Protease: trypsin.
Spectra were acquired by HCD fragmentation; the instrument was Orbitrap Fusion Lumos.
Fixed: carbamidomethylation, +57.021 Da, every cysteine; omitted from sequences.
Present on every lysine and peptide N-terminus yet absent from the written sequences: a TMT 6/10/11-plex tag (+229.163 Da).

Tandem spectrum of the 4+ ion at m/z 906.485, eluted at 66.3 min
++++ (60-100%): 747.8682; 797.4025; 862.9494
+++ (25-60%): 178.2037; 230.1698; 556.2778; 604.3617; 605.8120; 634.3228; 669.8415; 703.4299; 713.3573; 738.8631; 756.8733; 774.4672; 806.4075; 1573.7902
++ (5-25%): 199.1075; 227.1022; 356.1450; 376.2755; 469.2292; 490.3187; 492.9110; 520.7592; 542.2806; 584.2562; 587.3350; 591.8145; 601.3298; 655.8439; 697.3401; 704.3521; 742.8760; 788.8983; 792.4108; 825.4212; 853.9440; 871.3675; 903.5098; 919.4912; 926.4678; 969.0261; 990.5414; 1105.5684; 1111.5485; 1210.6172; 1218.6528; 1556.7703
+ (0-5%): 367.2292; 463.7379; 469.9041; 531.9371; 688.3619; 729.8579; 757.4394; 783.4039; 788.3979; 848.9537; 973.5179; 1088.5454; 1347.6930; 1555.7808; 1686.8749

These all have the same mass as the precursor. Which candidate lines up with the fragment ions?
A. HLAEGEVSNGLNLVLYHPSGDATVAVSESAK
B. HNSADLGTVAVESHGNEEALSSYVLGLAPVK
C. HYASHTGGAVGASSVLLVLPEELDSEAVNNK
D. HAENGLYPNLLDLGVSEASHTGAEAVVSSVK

C

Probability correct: 99%
Fragment assignments:
b15-H2O++: 797.4025
b14-H2O++: 747.8682
b16++: 862.9494
y3: 604.3617
b11++: 634.3228
b12++: 669.8415
b9++: 556.2778
b14++: 756.8733
y5: 774.4672
b15++: 806.4075
y4: 703.4299
b10++: 605.8120
y12: 1573.7902
b13++: 713.3573
cleaved tag: 230.1698
y1: 376.2755
y7: 990.5414
b13-H2O++: 704.3521
int. PEE: 356.1450
b17++: 919.4912
b8++: 520.7592
y8: 1105.5684
int. PEELD: 584.2562
int. PE: 227.1022
y2: 490.3187
int. LPEE: 469.2292
y12-NH3: 1556.7703
b9: 1111.5485
y6: 903.5098
b10: 1210.6172
b5: 825.4212
y9: 1218.6528
int. PE-CO: 199.1075
b16-H2O++: 853.9440
b6: 926.4678
b3: 601.3298
y3-NH3: 587.3350
b18++: 969.0261
b4: 688.3619
y12-H2O: 1555.7808
y8-NH3: 1088.5454
y7-NH3: 973.5179
y5-NH3: 757.4394
b1: 367.2292
y10: 1347.6930
y13: 1686.8749
b6++: 463.7379